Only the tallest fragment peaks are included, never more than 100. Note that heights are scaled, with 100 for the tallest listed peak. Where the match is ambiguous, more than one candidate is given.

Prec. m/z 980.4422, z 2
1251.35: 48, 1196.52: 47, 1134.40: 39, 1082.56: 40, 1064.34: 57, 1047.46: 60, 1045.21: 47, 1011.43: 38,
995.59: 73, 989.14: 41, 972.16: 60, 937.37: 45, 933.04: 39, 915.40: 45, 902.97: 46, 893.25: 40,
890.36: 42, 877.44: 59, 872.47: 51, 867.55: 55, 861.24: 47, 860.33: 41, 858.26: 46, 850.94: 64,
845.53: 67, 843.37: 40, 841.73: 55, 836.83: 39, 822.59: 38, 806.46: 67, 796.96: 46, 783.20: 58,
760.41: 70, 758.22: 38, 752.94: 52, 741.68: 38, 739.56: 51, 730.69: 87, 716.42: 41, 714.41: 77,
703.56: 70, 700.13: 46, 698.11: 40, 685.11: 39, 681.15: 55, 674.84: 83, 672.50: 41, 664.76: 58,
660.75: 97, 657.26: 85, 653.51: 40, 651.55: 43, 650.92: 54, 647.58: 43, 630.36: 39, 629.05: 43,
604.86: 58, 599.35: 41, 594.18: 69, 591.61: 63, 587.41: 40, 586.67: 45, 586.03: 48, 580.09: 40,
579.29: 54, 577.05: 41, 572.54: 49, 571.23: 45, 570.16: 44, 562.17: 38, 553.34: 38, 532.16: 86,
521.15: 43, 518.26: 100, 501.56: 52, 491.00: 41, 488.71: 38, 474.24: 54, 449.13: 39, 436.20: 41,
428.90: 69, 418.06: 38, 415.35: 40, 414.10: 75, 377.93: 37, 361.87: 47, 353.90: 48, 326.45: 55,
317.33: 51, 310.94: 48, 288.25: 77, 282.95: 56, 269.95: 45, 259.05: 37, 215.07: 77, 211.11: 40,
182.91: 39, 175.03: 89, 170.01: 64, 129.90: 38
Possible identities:
1. WES[Phospho]LLAAGGAPS[Phospho]KDELR | 45%
2. other | 55%
Fragment annotation: y1 at 175.03; y2 or a2 at 288.25; y4 at 532.16; y8 at 995.59; y10-98 at 1011.43; y11-98 at 1082.56; y12 at 1251.35

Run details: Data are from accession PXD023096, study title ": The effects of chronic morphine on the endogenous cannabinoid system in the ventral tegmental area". The specimen is from Rattus norvegicus. Sample conditions: strain: Sprague Dawley; material: ventral tegmental area tissue; extract: RIPA lysate, SDS-PAGE in-gel trypsin digest. Run on Orbitrap Fusion Lumos. Fragment m/z values are accurate only to about 0.5.